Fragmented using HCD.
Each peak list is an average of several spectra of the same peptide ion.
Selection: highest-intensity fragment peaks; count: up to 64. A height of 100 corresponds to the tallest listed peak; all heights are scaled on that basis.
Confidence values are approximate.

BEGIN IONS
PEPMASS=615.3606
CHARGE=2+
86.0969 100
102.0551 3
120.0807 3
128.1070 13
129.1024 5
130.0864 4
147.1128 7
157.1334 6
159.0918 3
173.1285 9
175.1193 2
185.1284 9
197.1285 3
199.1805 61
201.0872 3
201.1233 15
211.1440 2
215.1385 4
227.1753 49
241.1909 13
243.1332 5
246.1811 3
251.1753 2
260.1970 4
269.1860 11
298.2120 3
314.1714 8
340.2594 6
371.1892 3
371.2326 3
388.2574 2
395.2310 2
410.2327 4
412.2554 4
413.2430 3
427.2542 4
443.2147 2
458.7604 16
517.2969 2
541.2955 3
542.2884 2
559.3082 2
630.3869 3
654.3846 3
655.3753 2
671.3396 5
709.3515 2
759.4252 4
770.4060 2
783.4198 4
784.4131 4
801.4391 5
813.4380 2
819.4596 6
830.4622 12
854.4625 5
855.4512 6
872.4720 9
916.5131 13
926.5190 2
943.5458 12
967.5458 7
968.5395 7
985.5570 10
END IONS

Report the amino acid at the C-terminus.
K, that is, lysine.

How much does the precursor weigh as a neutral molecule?
1228.707 Da, which is the difference m/z − 1.00728 multiplied by 2.

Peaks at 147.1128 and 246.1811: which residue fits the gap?
The difference is 99.0683, which corresponds to valine (V), residue mass 99.0684.

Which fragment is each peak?
m/z 86.0969: imm L/I
m/z 102.0551: imm E
m/z 120.0807: imm F
m/z 129.1024: y1-H2O
m/z 130.0864: y1-NH3
m/z 147.1128: y1
m/z 173.1285: a2
m/z 201.1233: b2
m/z 246.1811: y2
m/z 395.2310: internal PPVT
m/z 410.2327: y7²⁺
m/z 458.7604: y8²⁺
m/z 671.3396: internal PPVTFE
m/z 819.4596: y7
m/z 916.5131: y8

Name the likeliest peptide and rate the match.
SLIPPVTFEVK 99%